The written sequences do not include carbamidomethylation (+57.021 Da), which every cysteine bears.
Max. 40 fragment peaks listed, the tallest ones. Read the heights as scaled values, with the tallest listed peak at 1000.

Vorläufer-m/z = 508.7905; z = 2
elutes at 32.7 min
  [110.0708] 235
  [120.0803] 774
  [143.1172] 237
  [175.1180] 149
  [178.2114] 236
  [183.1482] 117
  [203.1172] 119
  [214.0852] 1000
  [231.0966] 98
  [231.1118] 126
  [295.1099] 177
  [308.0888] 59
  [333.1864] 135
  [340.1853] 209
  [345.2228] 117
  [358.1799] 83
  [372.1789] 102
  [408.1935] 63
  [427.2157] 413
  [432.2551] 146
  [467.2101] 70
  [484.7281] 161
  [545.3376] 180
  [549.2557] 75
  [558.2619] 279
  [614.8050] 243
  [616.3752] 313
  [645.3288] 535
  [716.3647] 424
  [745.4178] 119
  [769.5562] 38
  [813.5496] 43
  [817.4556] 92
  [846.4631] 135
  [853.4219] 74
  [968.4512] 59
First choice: GITEALVSAR, firm
Formula: C43H77N13O15; Error: +0.2 ppm; Share of listed intensity explained: 19%; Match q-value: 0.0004; Protein: Oligopeptide transporter OPT (MSMEI_1273, I7G591); Position in protein: 291-300; Precursor neutral mass: 1015.566 Da
Peak labels: 175.12: y1 | 333.19: y3 | 432.26: y4 | 545.34: y5 | 616.38: y6 | 745.42: y7 | 846.46: y8 | 143.12: a2
Probably mixed in: FM(ox)IFDHAGNEVAR (3+), giving 295.11: b2 | 345.22: y3 | 408.19: b3 | 645.33: y6 | 716.36: y7 | 853.42: y8 | 968.45: y9

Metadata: The origin of the sample is Mycolicibacterium smegmatis. The sample: material: cells; genotype: ApeB-FLAG; treatment: anhydrotetracycline induction; dose: 10 ng/mL anhydrotetracycline; time: stationary phase (24 h); medium: Middlebrook 7H9 with 0.2% glycerol and 0.05% Tween 80; extract: anti-FLAG immunoprecipitation eluate. Proteins were subjected to digestion with trypsin. Instrument: Orbitrap Fusion Lumos (fragmentation by HCD).